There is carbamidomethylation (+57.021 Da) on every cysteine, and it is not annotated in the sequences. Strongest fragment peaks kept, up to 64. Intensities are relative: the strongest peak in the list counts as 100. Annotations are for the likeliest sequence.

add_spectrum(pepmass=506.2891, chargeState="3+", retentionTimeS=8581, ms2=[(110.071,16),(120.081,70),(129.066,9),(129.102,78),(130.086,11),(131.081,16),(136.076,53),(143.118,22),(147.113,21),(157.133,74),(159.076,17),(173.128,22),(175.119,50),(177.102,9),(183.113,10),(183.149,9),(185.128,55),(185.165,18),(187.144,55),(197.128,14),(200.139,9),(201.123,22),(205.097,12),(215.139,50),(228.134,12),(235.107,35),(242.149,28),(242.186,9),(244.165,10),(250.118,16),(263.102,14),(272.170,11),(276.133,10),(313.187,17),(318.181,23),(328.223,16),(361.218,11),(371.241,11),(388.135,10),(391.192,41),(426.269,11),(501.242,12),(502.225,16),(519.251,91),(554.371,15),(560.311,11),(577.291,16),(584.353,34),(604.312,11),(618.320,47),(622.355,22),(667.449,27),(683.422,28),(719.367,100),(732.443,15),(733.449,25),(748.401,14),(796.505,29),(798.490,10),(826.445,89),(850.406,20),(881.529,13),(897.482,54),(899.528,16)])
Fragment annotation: y1 175.119, b2 242.186, int(LAQ) 313.187, y3 391.192, int(LAQL) 426.269, y4-18 501.242, y4-17 502.225, y4 519.251, y5 618.320, b6 667.449, y6 719.367, b7 798.490, y7 850.406, b8-18 881.529
Candidate sequences:
1. IKLAQLMTVQSER (prob. 99%)
Modified residues: none | Chemical formula: C65H117N19O20S | Intensity explained: 27% | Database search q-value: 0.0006 | Measured neutral mass: 1515.845 Da | Residues whose order the peaks leave open: I1-K2, L3-L6, S11-E12

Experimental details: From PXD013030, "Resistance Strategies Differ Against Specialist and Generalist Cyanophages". Experimental condition: organism: Synechococcus; treatment: cyanophage infection. The protease used was trypsin. Note that the data were acquired on Q Exactive with HCD fragmentation.